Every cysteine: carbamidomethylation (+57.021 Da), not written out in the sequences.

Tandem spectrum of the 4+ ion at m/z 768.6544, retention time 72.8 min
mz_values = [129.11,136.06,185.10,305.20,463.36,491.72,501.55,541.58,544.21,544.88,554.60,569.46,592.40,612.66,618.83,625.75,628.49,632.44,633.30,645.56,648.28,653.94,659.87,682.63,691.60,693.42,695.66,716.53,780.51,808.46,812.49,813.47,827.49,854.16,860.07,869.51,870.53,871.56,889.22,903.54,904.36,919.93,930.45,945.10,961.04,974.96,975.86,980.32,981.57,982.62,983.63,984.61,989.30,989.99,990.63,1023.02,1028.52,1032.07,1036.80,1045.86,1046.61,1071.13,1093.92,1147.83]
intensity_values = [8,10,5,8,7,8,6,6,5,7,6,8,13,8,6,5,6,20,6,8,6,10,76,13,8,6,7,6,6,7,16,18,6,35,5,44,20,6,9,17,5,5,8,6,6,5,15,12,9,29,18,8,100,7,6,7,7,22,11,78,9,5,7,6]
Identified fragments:
  305.20 y3
  592.40 y6
  812.49 y8
  869.51 y9
  982.62 y10
  554.60 b10++
  632.44 b11++
  716.53 b13++
  854.16 b15++
  903.54 b16++
  989.30 b18++
  659.87 b18+++
  1045.86 b19++
  129.11 y1-H2O
  980.32 b18-H2O++
  1036.80 b19-H2O++
  136.06 immonium Y
  870.53 y9 isotope
  983.63 y10 isotope
Best candidate: GRLPIELIQSRPACDVNGIIGGYTGEGTK - very likely
PTMs: only the fixed ones | Molecular formula: C132H219N39O43S | Monoisotopic mass: 3070.5870 Da | Backbone bonds with an ion: 11 of 28 | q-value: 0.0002 | Precursor neutral mass: 3070.588 Da

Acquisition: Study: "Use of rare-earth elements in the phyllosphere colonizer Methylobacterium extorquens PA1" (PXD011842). The sample was obtained from Methylorubrum extorquens PA1. Sample conditions: strain: PA1; material: bacterial cells. Proteolytic enzyme: trypsin. Which instrument and fragmentation? Orbitrap Fusion and HCD. Expect fragment mass errors of up to 0.5 m/z.